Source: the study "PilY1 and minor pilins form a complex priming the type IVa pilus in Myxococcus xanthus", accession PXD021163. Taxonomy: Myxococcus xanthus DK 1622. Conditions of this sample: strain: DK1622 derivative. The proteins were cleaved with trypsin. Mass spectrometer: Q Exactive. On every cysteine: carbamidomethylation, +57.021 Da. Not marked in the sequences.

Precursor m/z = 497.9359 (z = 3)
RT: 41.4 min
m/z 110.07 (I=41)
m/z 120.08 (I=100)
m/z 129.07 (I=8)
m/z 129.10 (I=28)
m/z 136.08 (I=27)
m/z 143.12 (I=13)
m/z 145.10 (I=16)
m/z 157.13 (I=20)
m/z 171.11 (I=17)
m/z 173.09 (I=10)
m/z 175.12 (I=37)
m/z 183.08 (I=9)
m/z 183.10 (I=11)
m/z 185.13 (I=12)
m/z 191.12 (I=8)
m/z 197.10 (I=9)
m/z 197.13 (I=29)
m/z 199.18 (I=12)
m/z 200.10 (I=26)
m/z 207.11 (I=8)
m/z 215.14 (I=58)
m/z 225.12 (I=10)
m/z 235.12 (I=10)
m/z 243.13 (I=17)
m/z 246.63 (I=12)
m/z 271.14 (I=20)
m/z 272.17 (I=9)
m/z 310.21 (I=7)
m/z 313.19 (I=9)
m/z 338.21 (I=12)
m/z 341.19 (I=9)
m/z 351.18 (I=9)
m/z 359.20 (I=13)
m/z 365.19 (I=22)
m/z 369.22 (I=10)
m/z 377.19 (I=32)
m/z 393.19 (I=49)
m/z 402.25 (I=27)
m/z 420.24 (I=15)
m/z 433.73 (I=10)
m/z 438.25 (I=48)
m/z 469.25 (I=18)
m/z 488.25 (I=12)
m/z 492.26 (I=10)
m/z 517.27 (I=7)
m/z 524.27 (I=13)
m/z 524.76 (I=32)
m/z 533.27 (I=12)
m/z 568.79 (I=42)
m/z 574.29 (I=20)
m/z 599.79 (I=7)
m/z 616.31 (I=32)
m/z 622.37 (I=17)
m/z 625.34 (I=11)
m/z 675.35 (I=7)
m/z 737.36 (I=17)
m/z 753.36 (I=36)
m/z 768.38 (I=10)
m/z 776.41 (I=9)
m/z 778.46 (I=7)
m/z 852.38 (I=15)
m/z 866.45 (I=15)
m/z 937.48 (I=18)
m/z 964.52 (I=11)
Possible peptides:
1. ELIAQALHQESPR: confident
PTMs: none | Elemental formula: C64H106N20O21 | Calculated monoisotopic mass: 1490.7841 Da | Precursor error: +1.2 ppm | Intensity explained: 48% | Protein match: Sigma-54 dependent DNA-binding response regulator (MXAN_4240, Q1D4K8) | Protein's organism: Myxococcus xanthus | Observed mass: 1490.786 Da | Order taken from the database: E1-L2
Fragment annotation:
m/z 110.07 (I=41) H immonium
m/z 120.08 (I=100) n/a
m/z 129.07 (I=8) n/a
m/z 129.10 (I=28) n/a
m/z 136.08 (I=27) n/a
m/z 143.12 (I=13) n/a
m/z 145.10 (I=16) n/a
m/z 157.13 (I=20) internal IA-CO
m/z 171.11 (I=17) n/a
m/z 173.09 (I=10) n/a
m/z 175.12 (I=37) y(1)
m/z 183.08 (I=9) n/a
m/z 183.10 (I=11) n/a
m/z 185.13 (I=12) internal IA
m/z 191.12 (I=8) n/a
m/z 197.10 (I=9) n/a
m/z 197.13 (I=29) n/a
m/z 199.18 (I=12) n/a
m/z 200.10 (I=26) internal AQ
m/z 207.11 (I=8) n/a
m/z 215.14 (I=58) a(2)
m/z 225.12 (I=10) b(2)-H2O
m/z 235.12 (I=10) n/a
m/z 243.13 (I=17) b(2)
m/z 246.63 (I=12) n/a
m/z 271.14 (I=20) internal AQA
m/z 272.17 (I=9) y(2)
m/z 310.21 (I=7) n/a
m/z 313.19 (I=9) internal IAQ
m/z 338.21 (I=12) b(3)-H2O
m/z 341.19 (I=9) y(3)-H2O
m/z 351.18 (I=9) n/a
m/z 359.20 (I=13) y(3)
m/z 365.19 (I=22) n/a
m/z 369.22 (I=10) n/a
m/z 377.19 (I=32) y(6)^2
m/z 393.19 (I=49) n/a
m/z 402.25 (I=27) n/a
m/z 420.24 (I=15) n/a
m/z 433.73 (I=10) y(7)^2
m/z 438.25 (I=48) n/a
m/z 469.25 (I=18) y(8)^2
m/z 488.25 (I=12) y(4)
m/z 492.26 (I=10) prec-NH3^3
m/z 517.27 (I=7) n/a
m/z 524.27 (I=13) y(9)-H2O^2
m/z 524.76 (I=32) y(9)-NH3^2
m/z 533.27 (I=12) y(9)^2
m/z 568.79 (I=42) y(10)^2
m/z 574.29 (I=20) n/a
m/z 599.79 (I=7) n/a
m/z 616.31 (I=32) y(5)
m/z 622.37 (I=17) n/a
m/z 625.34 (I=11) y(11)^2
m/z 675.35 (I=7) n/a
m/z 737.36 (I=17) n/a
m/z 753.36 (I=36) y(6)
m/z 768.38 (I=10) n/a
m/z 776.41 (I=9) n/a
m/z 778.46 (I=7) n/a
m/z 852.38 (I=15) n/a
m/z 866.45 (I=15) y(7)
m/z 937.48 (I=18) y(8)
m/z 964.52 (I=11) n/a